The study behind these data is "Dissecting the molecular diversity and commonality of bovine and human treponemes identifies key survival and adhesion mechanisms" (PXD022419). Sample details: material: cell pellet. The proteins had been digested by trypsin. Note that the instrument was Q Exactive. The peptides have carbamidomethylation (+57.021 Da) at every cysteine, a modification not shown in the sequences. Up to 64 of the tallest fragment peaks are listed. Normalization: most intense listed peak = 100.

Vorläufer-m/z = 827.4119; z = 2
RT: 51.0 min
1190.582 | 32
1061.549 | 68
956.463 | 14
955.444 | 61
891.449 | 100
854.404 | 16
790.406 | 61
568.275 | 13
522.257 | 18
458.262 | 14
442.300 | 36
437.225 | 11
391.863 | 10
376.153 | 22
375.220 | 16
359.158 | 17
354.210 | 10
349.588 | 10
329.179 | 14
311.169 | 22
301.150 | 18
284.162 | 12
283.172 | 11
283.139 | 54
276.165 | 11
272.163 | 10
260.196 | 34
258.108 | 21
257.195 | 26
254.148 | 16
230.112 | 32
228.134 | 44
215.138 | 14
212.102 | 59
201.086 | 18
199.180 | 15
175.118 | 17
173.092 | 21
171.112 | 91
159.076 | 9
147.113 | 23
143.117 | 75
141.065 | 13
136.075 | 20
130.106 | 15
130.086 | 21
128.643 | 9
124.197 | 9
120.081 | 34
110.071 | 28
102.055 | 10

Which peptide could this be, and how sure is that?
{"VAGTAEGITGFQM[Oxidation]DIK": "99%"}

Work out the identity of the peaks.
891.45 = y8-CH4SO+ | 171.11 = b2+ | 143.12 = a2+ | 955.44 = y8+ | 790.41 = y7-CH4SO+ | 212.10 = int(AGT-H2O) | 228.13 = b3+ | 260.20 = y2+ | 120.08 = imm F | 230.11 = int(AGT) | 147.11 = y1+ | 311.17 = b4-H2O+ | 376.15 = int(M[Oxidation]DI) | 130.09 = y1-NH3+ | 258.11 = int(AEG) | 522.26 = y4+ | 301.15 = int(AGTA) | 854.40 = y7+ | 375.22 = y3+ | 329.18 = b4+ | 458.26 = y4-CH4SO+ | 568.28 = b7-H2O+ | 102.06 = imm E